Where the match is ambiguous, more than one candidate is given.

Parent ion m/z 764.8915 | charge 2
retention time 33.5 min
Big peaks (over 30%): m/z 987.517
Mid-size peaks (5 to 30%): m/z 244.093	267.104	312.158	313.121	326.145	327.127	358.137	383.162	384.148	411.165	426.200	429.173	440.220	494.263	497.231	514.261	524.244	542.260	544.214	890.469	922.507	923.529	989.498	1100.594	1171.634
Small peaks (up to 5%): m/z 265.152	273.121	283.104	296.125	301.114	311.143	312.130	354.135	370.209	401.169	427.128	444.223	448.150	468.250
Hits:
- GAN(deam)GGALPPDM(ox)SLLAK: probable
Modified residues: deamidation on N3 and oxidation on M11; Theoretical neutral mass: 1527.7603 Da; Mass error: +5.3 ppm; Intensity explained: 61%; Cleavages seen: 6 of 15; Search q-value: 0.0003; Protein match: Cytochrome c1 (CCNA_00507, A0A0H3C704); Location: 136-151; Taxon: Caulobacter vibrioides; Measured neutral mass: 1527.768 Da; Order not fixed by the main ion series: G1-N3, P9-K16
Peak labels:
mz,ion
244.093,b3
273.121,a4
283.104,b4-H2O
301.114,b4
358.137,b5
411.165,b6-H2O
429.173,b6
494.263,y9++
514.261,a7
524.244,b7-H2O
542.260,b7
890.469,y8
987.517,y9
1100.594,y10
1171.634,y11

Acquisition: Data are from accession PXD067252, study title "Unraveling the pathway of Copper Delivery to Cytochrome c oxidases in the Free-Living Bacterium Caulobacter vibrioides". The sample comes from Caulobacter vibrioides NA1000. Sample conditions: strain: NA1000; material: whole cells. The protease used was trypsin. MS instrument: timsTOF Pro.